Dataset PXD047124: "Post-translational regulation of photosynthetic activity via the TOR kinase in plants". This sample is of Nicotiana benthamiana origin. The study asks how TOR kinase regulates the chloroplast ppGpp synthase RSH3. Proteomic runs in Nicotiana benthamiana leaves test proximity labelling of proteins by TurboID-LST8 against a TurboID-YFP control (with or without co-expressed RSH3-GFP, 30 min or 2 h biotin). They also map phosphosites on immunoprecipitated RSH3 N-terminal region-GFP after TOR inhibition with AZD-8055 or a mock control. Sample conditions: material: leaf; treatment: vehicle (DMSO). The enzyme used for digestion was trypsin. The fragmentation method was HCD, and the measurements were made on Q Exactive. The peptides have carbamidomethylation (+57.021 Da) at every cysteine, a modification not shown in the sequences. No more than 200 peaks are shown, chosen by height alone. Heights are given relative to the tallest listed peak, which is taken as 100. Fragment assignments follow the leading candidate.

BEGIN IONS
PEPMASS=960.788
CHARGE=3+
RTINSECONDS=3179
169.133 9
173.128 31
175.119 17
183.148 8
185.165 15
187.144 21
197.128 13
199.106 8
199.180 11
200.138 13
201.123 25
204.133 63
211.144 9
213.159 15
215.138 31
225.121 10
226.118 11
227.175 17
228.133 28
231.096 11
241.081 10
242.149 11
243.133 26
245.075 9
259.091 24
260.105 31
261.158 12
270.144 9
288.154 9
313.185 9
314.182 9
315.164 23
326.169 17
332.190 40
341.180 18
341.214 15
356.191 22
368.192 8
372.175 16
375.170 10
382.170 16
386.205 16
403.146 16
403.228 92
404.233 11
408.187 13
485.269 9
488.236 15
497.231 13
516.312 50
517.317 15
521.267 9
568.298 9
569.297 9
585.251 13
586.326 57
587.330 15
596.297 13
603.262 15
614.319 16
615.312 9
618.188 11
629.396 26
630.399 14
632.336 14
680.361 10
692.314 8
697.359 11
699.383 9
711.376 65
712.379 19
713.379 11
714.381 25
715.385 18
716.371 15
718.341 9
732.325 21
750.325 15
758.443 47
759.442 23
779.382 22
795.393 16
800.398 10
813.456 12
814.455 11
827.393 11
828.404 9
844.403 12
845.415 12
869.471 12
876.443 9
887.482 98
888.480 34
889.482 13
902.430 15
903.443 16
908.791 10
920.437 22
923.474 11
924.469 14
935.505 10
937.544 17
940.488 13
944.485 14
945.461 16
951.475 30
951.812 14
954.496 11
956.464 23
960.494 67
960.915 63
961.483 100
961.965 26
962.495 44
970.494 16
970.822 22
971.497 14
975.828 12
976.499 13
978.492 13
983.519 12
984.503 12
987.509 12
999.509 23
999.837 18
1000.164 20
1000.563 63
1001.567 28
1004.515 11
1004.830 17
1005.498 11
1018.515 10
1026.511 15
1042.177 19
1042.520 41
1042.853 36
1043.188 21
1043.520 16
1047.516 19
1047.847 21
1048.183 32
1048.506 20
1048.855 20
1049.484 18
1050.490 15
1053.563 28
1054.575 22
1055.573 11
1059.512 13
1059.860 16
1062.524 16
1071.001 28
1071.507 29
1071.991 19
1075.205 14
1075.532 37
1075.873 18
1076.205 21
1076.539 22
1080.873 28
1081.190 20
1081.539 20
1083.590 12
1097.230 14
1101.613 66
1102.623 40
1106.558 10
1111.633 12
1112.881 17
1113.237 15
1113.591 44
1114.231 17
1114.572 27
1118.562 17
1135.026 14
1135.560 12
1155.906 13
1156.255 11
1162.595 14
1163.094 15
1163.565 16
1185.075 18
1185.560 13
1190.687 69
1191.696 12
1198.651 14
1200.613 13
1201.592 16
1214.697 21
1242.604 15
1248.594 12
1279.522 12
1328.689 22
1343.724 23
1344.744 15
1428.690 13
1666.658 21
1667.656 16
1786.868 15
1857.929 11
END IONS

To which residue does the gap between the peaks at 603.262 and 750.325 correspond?
The residue matching the gap of 147.063 is phenylalanine (F), residue mass 147.068.

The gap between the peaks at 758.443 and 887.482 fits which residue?
The two peaks differ by 129.039; this matches glutamate (E), residue mass 129.043.

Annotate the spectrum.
{"173.128": "a2", "201.123": "b2", "204.133": "y2", "270.144": "b3-H2O", "288.154": "b3", "313.185": "internal LAQ", "314.182": "y3-H2O", "315.164": "y3-NH3", "332.190": "y3", "341.180": "b4-H2O", "372.175": "internal EEL", "386.205": "y4-NH3", "403.146": "internal SAED", "403.228": "y4", "404.233": "y4 isotope", "488.236": "b5", "516.312": "y5", "517.317": "y5 isotope", "585.251": "b6-H2O", "603.262": "b6", "629.396": "y6", "630.399": "y6 isotope", "732.325": "b7-H2O", "750.325": "b7", "758.443": "y7", "759.442": "y7 isotope", "869.471": "y8-H2O", "887.482": "y8", "888.480": "y8 isotope", "889.482": "y8 2nd isotope", "902.430": "b9-H2O", "920.437": "b9", "1000.563": "y9", "1001.567": "y9 isotope", "1049.484": "b10", "1050.490": "b10 isotope", "1083.590": "y10-H2O", "1101.613": "y10", "1102.623": "y10 isotope", "1214.697": "y11", "1279.522": "b12", "1343.724": "y12", "1666.658": "b15", "1667.656": "b15 isotope"}

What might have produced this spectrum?
SLSAEDFGLEDDEEELTLEEILAQGK
ID confidence: 99%

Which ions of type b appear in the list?
b2, b3, b5, b6, b7, b9, b10, b12 and b15.

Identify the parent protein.
Protein THALLO isoform X1 (LOC107811333, A0A1S4BS60, Nicotiana tabacum), residues 167 to 192.

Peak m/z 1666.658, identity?
At m/z 1666.658: b15, corresponding to the first 15 residues (SLSAEDFGLEDDEEE), charge 1+.